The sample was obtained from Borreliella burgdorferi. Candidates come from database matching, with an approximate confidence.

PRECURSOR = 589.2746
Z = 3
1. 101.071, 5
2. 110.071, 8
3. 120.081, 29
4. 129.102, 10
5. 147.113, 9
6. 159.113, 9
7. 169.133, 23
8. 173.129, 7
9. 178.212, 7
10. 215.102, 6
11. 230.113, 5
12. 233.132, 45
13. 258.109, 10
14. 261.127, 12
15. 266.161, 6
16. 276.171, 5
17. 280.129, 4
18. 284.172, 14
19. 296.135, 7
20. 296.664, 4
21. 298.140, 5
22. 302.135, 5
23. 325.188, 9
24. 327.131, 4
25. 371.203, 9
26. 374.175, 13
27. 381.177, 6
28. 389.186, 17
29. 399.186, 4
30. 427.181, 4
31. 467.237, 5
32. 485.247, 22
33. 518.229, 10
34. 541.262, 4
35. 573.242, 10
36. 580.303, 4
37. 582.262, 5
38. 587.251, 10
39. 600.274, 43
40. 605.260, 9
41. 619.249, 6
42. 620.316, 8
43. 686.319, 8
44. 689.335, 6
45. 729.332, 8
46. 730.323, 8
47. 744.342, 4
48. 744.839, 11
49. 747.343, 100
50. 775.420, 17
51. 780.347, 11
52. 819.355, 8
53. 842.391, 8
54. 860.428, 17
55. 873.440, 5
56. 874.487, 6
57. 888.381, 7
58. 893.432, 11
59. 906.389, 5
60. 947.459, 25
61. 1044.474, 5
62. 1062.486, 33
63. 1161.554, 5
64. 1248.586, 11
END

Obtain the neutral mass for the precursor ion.
1764.802 Da, i.e. (m/z − 1.00728) × 3.

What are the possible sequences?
{"M(ox)LQESVDSLFDNSHK": "99%"}

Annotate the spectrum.
101.071  immonium Q
110.071  immonium H
120.081  immonium F
129.102  y1-H2O
147.113  y1
215.102  internal-VD
230.113  internal-QE-CO
233.132  a2
258.109  internal-QE
261.127  b2
266.161  y2-H2O
284.172  y2
302.135  internal-SVD
325.188  b3-CH4SO
371.203  y3
374.175  y6 2+
389.186  b3
467.237  y4-H2O
485.247  y4
518.229  b4
541.262  b5-CH4SO
582.262  y5-H2O
587.251  b5-H2O
600.274  y5
605.260  b5
686.319  b6-H2O
729.332  y6-H2O
730.323  y6-NH3
744.342  y13-H2O 2+
744.839  y13-NH3 2+
747.343  y6
819.355  b7
842.391  b8-CH4SO
860.428  y7
888.381  b8-H2O
906.389  b8
947.459  y8
1044.474  y9-H2O
1062.486  y9
1161.554  y10
1248.586  y11

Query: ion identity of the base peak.
The ion y6 gives the peak at m/z 747.343; it corresponds to the last 6 residues (FDNSHK), charge 1+.

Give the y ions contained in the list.
y1, y2, y3, y4, y5, y6, y7, y8, y9, y10 and y11.